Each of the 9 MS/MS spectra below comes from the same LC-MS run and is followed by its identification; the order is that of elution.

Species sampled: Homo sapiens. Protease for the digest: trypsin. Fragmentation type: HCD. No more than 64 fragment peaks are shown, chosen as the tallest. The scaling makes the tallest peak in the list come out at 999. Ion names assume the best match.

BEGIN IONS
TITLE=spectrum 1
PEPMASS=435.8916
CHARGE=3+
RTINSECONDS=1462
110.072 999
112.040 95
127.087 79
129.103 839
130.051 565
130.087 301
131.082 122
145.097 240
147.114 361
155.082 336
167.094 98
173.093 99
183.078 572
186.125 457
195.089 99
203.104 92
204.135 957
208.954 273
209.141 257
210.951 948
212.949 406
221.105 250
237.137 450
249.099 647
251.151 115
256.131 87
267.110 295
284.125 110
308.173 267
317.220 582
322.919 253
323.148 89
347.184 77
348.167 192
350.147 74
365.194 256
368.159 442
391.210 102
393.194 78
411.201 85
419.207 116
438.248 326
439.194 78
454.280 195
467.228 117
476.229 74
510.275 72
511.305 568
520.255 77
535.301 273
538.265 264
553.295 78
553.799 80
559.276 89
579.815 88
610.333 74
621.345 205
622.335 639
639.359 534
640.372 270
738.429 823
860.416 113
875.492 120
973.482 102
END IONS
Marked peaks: 147.11 [y1 +K], 204.14 [y2 +G], 317.22 [y3 +L], 454.28 [y4 +H], 511.31 [y5 +G], 639.36 [y6 +Q], 738.43 [y7 +V], 875.49 [y8 +H], 438.25 [y8^2+], 553.30 [y10^2+ +TE], 130.05 [b1 +[Acetyl]-S], 129.10 [y1-H2O], 130.09 [y1-NH3], 186.13 [y2-H2O], 622.34 [y6-NH3], 183.08 [b2-H2O], 284.13 [b3-H2O], 173.09 [a2], 167.09 [GH-CO internal], 195.09 [GH internal], 209.14 [HV-CO internal], 237.14 [HV internal], 249.10 [EH-H2O internal], 251.15 [HL internal], 267.11 [EH internal], 308.17 [GHL internal], 323.15 [QGH internal], 350.15 [TEH-H2O internal], 365.19 [HVQ internal], 368.16 [TEH internal], 439.19 [ATEH internal], 467.23 [TEHV internal], 110.07 [immonium H], 553.80 [y10^2+ 13C]
Candidate peptides: {"[Acetyl]-SATEHVQGHLGK": "very high, 99%"}
Chemical formula: C55H88N18O19
Neutral mass: 1304.653 Da

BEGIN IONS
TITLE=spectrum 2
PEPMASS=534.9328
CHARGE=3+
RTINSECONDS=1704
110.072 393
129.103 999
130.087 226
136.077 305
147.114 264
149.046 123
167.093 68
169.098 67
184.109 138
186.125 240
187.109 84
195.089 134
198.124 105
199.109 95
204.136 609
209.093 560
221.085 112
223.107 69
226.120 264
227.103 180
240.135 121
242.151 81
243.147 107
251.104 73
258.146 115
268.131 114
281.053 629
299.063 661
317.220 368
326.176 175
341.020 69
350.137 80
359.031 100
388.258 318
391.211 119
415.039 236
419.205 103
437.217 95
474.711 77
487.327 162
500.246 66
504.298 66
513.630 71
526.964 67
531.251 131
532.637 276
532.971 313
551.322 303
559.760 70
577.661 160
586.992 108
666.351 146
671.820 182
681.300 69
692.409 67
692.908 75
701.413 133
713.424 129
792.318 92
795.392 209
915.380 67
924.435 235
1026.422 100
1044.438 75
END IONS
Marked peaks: 147.11 [y1 +K], 204.14 [y2 +G], 317.22 [y3 +L], 388.26 [y4 +A], 551.32 [y5 +Y], 666.35 [y6 +D], 795.39 [y7 +E], 924.44 [y8 +E], 531.25 [y9^2+ +H], 559.76 [y10^2+ +G], 243.15 [b2 +NK], 129.10 [y1-H2O], 130.09 [y1-NH3], 186.13 [y2-H2O], 187.11 [y2-NH3], 671.82 [y12-H2O^2+], 226.12 [b2-NH3], 242.15 [ALG internal], 350.14 [DYA internal], 437.22 [Q[Deamidated]LGH internal], 110.07 [immonium H], 136.08 [immonium Y]
Candidate peptides: {"NKQ[Deamidated]LGHEEDYALGK": "high, 85%", "N[Deamidated]KQLGHEEDYALGK": "very low, 15%"}
Too few site-determining ions to place the modification firmly.
Chemical formula: C69H107N19O25
Neutral mass: 1601.777 Da

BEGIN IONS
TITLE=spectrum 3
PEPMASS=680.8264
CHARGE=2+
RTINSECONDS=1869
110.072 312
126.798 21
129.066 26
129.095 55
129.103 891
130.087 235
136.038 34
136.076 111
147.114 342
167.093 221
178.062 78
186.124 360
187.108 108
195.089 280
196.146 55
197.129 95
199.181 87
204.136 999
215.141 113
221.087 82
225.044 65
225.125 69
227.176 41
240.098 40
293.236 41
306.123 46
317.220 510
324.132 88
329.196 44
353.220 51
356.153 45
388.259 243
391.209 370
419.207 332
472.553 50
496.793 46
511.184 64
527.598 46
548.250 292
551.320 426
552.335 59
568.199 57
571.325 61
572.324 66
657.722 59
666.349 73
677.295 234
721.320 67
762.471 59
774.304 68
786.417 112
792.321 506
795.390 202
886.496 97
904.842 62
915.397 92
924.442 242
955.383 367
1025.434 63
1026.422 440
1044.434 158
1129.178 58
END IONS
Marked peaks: 147.11 [y1 +K], 204.14 [y2 +G], 317.22 [y3 +L], 388.26 [y4 +A], 551.32 [y5 +Y], 666.35 [y6 +D], 795.39 [y7 +E], 924.44 [y8 +E], 1044.43 [b9], 129.10 [y1-H2O], 130.09 [y1-NH3], 186.12 [y2-H2O], 187.11 [y2-NH3], 225.13 [b2-H2O], 419.21 [b4-H2O], 548.25 [b5-H2O], 677.30 [b6-H2O], 792.32 [b7-H2O], 955.38 [b8-H2O], 1026.42 [b9-H2O], 215.14 [a2], 167.09 [GH-CO internal], 195.09 [GH internal], 306.12 [GHE-H2O internal], 324.13 [GHE internal], 511.18 [HEED internal], 110.07 [immonium H], 136.08 [immonium Y]
Candidate peptides: {"Q[Deamidated]LGHEEDYALGK": "very high, 99%"}
Chemical formula: C59H89N15O22
Neutral mass: 1359.638 Da

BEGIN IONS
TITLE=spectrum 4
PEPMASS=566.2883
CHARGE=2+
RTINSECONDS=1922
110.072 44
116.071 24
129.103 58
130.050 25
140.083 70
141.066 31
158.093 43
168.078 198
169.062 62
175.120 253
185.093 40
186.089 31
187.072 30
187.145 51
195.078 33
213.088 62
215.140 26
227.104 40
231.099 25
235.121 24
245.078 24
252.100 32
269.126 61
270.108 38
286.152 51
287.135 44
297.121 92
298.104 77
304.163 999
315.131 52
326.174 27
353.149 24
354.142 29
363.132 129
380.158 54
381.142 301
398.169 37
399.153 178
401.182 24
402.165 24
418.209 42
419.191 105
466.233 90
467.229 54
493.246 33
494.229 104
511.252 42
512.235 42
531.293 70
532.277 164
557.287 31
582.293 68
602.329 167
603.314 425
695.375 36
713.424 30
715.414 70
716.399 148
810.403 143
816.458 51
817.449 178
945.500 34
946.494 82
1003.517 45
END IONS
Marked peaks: 175.12 [y1 +R], 304.16 [y2 +E], 419.19 [y3 +N[Deamidated]], 532.28 [y4 +L], 603.31 [y5 +A], 716.40 [y6 +L], 817.45 [y7 +T], 946.49 [y8 +E], 1003.52 [y9 +G], 186.09 [b2 +QG], 315.13 [b3 +E], 286.15 [y2-H2O], 401.18 [y3-H2O], 402.17 [y3-NH3], 168.08 [b2-H2O], 169.06 [b2-NH3], 297.12 [b3-H2O], 298.10 [b3-NH3], 398.17 [b4-H2O], 399.15 [b4-NH3], 511.25 [b5-H2O], 512.24 [b5-NH3], 582.29 [b6-H2O], 695.38 [b7-H2O], 810.40 [b8-H2O], 158.09 [a2], 287.14 [a3], 557.29 [precursor-H2O^2+], 187.07 [GE internal], 187.15 [TL-CO internal], 213.09 [ET-H2O internal], 215.14 [TL internal], 231.10 [ET internal], 245.08 [N[Deamidated]E internal]
Candidate peptides: {"QGETLALN[Deamidated]ER": "very high, 99%"}
Chemical formula: C46H78N14O19
Neutral mass: 1130.562 Da

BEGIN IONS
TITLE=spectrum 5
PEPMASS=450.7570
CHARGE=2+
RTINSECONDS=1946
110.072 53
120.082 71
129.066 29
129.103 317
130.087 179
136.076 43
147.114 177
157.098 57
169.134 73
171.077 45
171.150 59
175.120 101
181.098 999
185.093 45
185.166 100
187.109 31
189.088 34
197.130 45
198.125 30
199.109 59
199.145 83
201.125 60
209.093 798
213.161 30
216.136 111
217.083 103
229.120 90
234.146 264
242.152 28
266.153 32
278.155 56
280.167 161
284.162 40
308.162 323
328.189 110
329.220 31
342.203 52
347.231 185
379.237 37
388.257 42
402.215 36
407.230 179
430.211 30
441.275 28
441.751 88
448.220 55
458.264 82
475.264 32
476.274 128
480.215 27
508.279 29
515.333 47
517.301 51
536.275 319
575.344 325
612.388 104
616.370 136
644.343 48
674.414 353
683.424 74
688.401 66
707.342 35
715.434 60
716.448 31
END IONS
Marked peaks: 147.11 [y1 +K], 234.15 [y2 +S], 347.23 [y3 +L], 476.27 [y4 +E], 575.34 [y5 +V], 674.41 [y6 +V], 129.10 [y1-H2O], 130.09 [y1-NH3], 216.14 [y2-H2O], 329.22 [y3-H2O], 458.26 [y4-H2O], 209.09 [b2-H2O], 308.16 [b3-H2O], 407.23 [b4-H2O], 536.28 [b5-H2O], 199.11 [a2], 441.75 [precursor-H2O^2+], 169.13 [PV-CO internal], 171.15 [VV-CO internal], 197.13 [PV internal], 199.15 [VV internal], 201.13 [LS internal], 229.12 [VE internal], 328.19 [VVE internal], 342.20 [VEL internal], 441.28 [VVEL internal]
Candidate peptides: {"[Acetyl]-SPVVELSK": "very high, 99%"}
Chemical formula: C40H69N9O14
Neutral mass: 899.499 Da

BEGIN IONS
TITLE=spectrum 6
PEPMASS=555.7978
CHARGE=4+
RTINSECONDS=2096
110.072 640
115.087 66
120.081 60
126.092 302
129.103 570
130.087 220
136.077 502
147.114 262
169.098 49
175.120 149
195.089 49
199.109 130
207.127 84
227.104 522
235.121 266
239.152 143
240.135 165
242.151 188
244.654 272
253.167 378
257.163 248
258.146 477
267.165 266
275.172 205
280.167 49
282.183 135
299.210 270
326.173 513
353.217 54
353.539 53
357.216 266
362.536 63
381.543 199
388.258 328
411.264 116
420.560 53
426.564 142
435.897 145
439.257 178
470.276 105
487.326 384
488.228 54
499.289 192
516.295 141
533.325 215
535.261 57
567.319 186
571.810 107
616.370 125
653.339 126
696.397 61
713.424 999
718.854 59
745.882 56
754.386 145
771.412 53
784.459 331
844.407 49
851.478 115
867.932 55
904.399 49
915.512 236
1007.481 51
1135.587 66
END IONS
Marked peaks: 147.11 [y1 +K], 275.17 [y2 +Q], 388.26 [y3 +L], 487.33 [y4 +V], 616.37 [y5 +E], 713.42 [y6 +P], 357.22 [y6^2+], 784.46 [y7 +A], 915.51 [y8 +M], 1135.59 [y10 +GY], 299.21 [b2 +[Acetyl]-KK], 533.33 [b4 +PH], 267.17 [b4^2+], 362.54 [b10^3+], 571.81 [b11^2+ +G], 381.54 [b11^3+], 653.34 [b12^2+ +Y], 435.90 [b12^3+], 754.39 [b14^2+ +MA], 129.10 [y1-H2O], 130.09 [y1-NH3], 257.16 [y2-H2O], 258.15 [y2-NH3], 696.40 [y6-NH3], 282.18 [b2-NH3], 516.30 [b4-NH3], 169.10 [AP internal], 195.09 [HG internal], 199.11 [PE-CO internal], 207.13 [PH-CO internal], 227.10 [PE internal], 235.12 [PH internal], 242.15 [LQ internal], 326.17 [PEV internal], 439.26 [PEVL internal], 567.32 [PEVLQ internal], 110.07 [immonium H], 136.08 [immonium Y]
Candidate peptides: {"[Acetyl]-KKPHASVGTHGYMAPEVLQK": "very high, 99%"}
Chemical formula: C99H158N28O28S
Neutral mass: 2219.162 Da

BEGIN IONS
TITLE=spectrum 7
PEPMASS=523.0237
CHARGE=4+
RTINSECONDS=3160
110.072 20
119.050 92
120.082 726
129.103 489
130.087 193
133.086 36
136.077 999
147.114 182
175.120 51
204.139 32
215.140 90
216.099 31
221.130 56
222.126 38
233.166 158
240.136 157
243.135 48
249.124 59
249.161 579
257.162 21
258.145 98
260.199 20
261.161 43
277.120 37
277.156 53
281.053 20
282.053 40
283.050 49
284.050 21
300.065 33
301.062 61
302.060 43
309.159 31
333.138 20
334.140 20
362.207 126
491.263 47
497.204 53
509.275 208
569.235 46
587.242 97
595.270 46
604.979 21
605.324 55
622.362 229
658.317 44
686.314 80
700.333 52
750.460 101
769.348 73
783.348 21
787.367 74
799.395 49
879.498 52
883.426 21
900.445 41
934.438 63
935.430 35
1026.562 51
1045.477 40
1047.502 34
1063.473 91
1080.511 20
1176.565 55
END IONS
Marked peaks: 147.11 [y1 +K], 362.21 [y3 +SQ], 509.28 [y4 +F], 622.36 [y5 +I], 750.46 [y6 +K], 879.50 [y7 +E], 1026.56 [y8 +F], 604.98 [y15^3+], 277.16 [b2 +YL], 129.10 [y1-H2O], 130.09 [y1-NH3], 257.16 [y2-H2O], 258.15 [y2-NH3], 491.26 [y4-H2O], 249.16 [a2], 215.14 [LE-CO internal], 216.10 [SQ internal], 221.13 [TF-CO internal], 233.17 [IF-CO internal], 243.14 [LE internal], 249.12 [TF internal], 261.16 [IF internal], 277.12 [FE internal], 120.08 [immonium F], 136.08 [immonium Y]
Candidate peptides: {"YLEDRGEVTFEKIFSQK": "very high, 99%"}
Chemical formula: C95H145N23O30
Neutral mass: 2088.066 Da

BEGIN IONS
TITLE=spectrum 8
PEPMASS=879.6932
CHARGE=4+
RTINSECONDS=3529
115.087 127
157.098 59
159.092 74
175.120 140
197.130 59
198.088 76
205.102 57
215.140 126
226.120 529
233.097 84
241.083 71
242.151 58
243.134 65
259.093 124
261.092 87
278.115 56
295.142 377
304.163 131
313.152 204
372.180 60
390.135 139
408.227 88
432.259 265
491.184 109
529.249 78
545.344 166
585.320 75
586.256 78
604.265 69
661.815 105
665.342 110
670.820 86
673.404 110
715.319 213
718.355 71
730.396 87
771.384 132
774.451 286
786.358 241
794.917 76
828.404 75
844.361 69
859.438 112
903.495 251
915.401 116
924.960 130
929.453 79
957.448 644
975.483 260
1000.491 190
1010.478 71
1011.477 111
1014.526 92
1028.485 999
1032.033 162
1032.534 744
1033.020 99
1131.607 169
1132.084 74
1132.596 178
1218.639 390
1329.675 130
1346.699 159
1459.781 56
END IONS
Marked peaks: 175.12 [y1 +R], 304.16 [y2 +E], 432.26 [y3 +K], 545.34 [y4 +I], 673.40 [y5 +Q], 774.45 [y6 +T], 903.50 [y7 +E], 1032.53 [y8 +E], 1131.61 [y9 +V], 1218.64 [y10 +S], 1346.70 [y11 +Q], 1459.78 [y12 +I], 730.40 [y12^2+], 794.92 [y13^2+ +E], 859.44 [y14^2+ +E], 924.96 [y15^2+ +M], 975.48 [y16^2+ +T], 1032.03 [y17^2+ +L], 1132.08 [y19^2+ +SL], 243.13 [b2 +LE], 585.32 [b4 +WR], 771.38 [b6 +GE], 828.40 [b7 +G], 957.45 [b8 +E], 1028.49 [b9 +A], 670.82 [b12^2+ +PQS], 1014.53 [y8-H2O], 1329.68 [y11-NH3], 665.34 [y11-NH3^2+], 1010.48 [b9-H2O], 661.82 [b12-H2O^2+], 718.36 [b13-H2O^2+], 215.14 [a2], 929.45 [a8], 1000.49 [a9], 205.10 [TM-CO internal], 226.12 [PQ internal], 233.10 [TM internal], 241.08 [EE-H2O internal], 242.15 [IQ internal], 259.09 [EE internal], 261.09 [ME internal], 295.14 [PQS-H2O internal], 313.15 [PQS internal], 372.18 [EEI internal], 390.14 [MEE internal], 491.18 [TMEE internal], 159.09 [immonium W]
Candidate peptides: {"LEWRGEGEAPQSLLTMEEIQSVEETQIKER": "very high, 99%"}
Chemical formula: C150H243N41O54S
Neutral mass: 3514.744 Da

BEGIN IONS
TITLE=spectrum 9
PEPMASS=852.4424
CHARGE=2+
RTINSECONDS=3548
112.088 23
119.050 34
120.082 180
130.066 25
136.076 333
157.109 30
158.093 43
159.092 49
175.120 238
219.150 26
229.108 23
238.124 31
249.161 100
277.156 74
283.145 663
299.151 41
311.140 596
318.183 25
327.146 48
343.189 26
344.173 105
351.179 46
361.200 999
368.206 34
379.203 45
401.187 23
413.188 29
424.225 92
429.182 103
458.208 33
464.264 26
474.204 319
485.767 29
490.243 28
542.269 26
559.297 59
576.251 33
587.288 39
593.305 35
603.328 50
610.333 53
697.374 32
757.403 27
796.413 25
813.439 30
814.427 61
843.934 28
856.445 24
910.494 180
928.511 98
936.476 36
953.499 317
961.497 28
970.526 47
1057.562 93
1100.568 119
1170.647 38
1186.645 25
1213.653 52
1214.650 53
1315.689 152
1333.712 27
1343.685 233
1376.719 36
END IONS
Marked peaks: 175.12 [y1 +R], 361.20 [y2 +W], 490.24 [y3 +E], 603.33 [y4 +L], 970.53 [y7 +PNR], 485.77 [y7^2+], 559.30 [y8^2+ +F], 697.37 [y10^2+ +YL], 311.14 [b2 +YF], 474.20 [b3 +Y], 587.29 [b4 +L], 1214.65 [b9], 1343.69 [b10 +E], 157.11 [y1-H2O], 158.09 [y1-NH3], 343.19 [y2-H2O], 344.17 [y2-NH3], 856.45 [y6-NH3], 953.50 [y7-NH3], 1100.57 [y8-NH3], 1213.65 [y9-NH3], 1376.72 [y10-NH3], 283.15 [a2], 1186.65 [a9], 1315.69 [a10], 843.93 [precursor-NH3^2+], 249.16 [YL-CO internal], 277.16 [YL internal], 368.21 [PNR internal], 424.23 [FYL internal], 610.33 [PNRLE internal], 796.41 [PNRLEW internal], 112.09 [immonium R-NH3], 120.08 [immonium F], 136.08 [immonium Y], 159.09 [immonium W]
Candidate peptides: {"YFYLFPNRLEWR": "very high, 99%"}
Chemical formula: C85H114N20O18
Neutral mass: 1702.870 Da